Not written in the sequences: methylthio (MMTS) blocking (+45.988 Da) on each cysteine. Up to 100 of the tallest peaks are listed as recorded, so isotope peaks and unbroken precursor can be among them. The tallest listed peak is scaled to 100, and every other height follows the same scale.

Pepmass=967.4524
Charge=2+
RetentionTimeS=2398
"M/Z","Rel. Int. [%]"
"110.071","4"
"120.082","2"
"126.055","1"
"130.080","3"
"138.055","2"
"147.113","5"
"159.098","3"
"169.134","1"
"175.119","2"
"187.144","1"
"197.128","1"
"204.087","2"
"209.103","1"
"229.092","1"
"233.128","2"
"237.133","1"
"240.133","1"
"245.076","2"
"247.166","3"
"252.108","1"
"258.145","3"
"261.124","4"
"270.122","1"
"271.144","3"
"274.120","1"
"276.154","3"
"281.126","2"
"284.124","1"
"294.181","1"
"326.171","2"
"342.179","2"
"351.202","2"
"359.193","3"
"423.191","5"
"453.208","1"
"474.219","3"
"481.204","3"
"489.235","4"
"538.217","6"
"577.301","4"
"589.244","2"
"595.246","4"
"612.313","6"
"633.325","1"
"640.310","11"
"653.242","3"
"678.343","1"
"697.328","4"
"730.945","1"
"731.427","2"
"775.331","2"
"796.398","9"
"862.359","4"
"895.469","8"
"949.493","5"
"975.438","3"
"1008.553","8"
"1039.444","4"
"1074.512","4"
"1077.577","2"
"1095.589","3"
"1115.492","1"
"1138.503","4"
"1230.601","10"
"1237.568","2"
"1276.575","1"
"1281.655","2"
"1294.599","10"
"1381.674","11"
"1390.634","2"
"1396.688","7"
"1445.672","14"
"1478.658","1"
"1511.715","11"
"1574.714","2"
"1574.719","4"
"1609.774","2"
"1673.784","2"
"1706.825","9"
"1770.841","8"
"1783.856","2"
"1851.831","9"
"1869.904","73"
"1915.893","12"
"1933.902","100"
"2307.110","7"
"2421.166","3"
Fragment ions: none made
Peptide call: no reliable match
Precursor neutral mass: 1932.890 Da

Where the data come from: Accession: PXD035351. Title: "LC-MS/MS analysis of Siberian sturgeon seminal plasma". The sample derives from Acipenser baerii. The sample: material: seminal plasma; treatment: LH-RH injection. The proteins had been digested by trypsin. Instrument for these spectra: Orbitrap Exploris 480.